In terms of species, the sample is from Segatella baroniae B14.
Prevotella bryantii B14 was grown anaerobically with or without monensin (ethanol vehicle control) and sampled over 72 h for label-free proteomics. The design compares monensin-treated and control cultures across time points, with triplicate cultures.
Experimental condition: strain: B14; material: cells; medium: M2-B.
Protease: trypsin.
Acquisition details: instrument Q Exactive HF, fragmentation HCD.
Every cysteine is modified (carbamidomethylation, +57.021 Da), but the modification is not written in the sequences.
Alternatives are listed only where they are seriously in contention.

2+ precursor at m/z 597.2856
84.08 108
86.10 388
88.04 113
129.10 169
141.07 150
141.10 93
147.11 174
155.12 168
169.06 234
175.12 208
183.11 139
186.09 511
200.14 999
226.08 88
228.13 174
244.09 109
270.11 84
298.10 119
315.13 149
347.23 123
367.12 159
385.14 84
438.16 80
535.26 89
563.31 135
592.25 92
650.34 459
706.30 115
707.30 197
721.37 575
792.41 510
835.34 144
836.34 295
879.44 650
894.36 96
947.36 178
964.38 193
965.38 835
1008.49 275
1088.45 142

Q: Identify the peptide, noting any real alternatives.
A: ANESAASSESIK
Probability correct: 0.99

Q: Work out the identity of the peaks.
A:
- y1, 147.11
- y3, 347.23
- y5, 563.31
- y6, 650.34
- y7, 721.37
- y8, 792.41
- y9, 879.44
- y10, 1008.49
- b2, 186.09
- b3, 315.13
- y1-H2O, 129.10
- b2-NH3, 169.06
- b3-NH3, 298.10
- b4-NH3, 385.14
- int. NE-H2O, 226.08
- int. NE, 244.09
- imm. K-NH3, 84.08
- imm. L/I, 86.10

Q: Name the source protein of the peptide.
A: Outer membrane protein beta-barrel domain-containing protein (PBR_2304, D8DU39), residues 83 to 94.

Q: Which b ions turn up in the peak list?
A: b2 and b3.

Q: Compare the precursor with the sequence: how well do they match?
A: m/z (calc) = 597.2859; error = -0.4 ppm.